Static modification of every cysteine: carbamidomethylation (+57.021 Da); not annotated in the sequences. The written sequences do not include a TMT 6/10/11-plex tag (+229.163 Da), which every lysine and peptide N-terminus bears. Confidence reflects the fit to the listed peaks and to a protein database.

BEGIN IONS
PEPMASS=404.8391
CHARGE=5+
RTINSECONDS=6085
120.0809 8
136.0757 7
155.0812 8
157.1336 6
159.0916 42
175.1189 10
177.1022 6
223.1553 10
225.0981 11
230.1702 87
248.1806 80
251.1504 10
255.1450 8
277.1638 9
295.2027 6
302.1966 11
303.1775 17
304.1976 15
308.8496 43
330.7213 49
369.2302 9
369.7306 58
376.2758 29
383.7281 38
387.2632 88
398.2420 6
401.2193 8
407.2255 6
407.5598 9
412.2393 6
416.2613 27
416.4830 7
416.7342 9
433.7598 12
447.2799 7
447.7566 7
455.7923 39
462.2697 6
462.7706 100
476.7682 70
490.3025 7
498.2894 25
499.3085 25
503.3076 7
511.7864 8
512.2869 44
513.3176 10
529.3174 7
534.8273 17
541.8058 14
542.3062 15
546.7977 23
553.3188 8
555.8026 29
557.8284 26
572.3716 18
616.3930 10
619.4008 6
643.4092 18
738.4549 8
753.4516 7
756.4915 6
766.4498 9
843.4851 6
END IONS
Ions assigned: no assignments
Top hit: no reliable match
Observed mass: 2019.159 Da

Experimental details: Sample species: Homo sapiens. Proteolysis: trypsin. Acquisition details: instrument Q Exactive, fragmentation HCD.